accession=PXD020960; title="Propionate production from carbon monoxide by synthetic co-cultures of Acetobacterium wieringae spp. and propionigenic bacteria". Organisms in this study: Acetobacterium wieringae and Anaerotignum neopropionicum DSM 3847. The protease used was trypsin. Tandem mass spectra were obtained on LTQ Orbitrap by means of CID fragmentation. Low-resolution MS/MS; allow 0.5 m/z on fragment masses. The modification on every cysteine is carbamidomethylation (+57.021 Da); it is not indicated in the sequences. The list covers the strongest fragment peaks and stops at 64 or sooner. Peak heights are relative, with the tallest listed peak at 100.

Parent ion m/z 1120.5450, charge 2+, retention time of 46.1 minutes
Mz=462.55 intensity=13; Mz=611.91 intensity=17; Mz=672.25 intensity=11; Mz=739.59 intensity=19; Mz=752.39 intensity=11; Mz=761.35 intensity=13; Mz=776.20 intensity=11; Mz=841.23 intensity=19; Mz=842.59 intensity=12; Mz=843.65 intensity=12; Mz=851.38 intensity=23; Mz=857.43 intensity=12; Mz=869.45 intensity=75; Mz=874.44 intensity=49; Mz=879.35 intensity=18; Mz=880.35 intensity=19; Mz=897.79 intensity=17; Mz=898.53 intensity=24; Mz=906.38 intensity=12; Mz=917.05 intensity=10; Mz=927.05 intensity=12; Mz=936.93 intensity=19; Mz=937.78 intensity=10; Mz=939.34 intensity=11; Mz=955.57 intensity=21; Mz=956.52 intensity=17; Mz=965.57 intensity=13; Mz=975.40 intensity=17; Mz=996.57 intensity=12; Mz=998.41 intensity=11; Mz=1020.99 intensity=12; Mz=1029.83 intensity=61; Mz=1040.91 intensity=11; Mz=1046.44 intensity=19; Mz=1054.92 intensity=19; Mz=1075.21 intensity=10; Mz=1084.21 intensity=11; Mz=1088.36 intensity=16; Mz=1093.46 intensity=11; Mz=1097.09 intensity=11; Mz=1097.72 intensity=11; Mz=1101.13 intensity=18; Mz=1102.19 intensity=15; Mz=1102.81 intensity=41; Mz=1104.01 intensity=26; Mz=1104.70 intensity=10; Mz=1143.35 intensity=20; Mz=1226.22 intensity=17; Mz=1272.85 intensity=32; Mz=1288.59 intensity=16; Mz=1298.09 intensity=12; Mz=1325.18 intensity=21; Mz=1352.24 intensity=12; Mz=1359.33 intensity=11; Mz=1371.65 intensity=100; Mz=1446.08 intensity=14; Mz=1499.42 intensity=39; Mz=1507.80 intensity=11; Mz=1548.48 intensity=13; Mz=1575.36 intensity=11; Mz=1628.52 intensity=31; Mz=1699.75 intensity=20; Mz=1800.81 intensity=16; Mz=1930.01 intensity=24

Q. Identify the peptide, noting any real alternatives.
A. LQVPQVSYVEEVQEATEEY [0.90]

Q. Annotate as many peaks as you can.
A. 611.91: y5+ | 869.45: y7+ | 1097.09: y9+ | 1226.22: y10+ | 1325.18: y11+ | 1575.36: y13+ | 752.39: b7+ | 1143.35: b10+ | 1371.65: b12+ | 1499.42: b13+ | 1628.52: b14+ | 1699.75: b15+ | 1800.81: b16+

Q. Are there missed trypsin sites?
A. No missed sites.